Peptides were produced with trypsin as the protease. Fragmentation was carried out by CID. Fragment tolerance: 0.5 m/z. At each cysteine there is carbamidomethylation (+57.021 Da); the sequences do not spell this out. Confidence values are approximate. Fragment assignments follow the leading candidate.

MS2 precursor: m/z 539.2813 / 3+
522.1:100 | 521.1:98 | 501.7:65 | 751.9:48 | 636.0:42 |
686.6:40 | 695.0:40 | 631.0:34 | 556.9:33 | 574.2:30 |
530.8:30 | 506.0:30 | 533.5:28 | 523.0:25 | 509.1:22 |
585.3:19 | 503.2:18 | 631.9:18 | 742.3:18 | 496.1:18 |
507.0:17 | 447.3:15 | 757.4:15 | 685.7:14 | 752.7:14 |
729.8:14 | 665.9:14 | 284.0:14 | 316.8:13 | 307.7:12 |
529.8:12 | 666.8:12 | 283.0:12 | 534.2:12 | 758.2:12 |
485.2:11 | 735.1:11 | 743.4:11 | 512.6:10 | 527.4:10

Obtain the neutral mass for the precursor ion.
The neutral mass is 1614.822 Da, from (m/z − 1.00728) × 3.

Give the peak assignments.
503.2: y4+
316.8: y5++
574.2: y9++
631.0: y10++
695.0: y11++
751.9: y12++
533.5: parent-H2O+++

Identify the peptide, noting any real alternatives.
{"INQLKEEEEEAKR": "almost certain"}

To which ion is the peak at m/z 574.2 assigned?
Peak at m/z 574.2, assigned y9++: the last 9 residues (KEEEEEAKR), charge 2+.

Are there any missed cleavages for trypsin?
2; cleavage was missed after K5 and K12.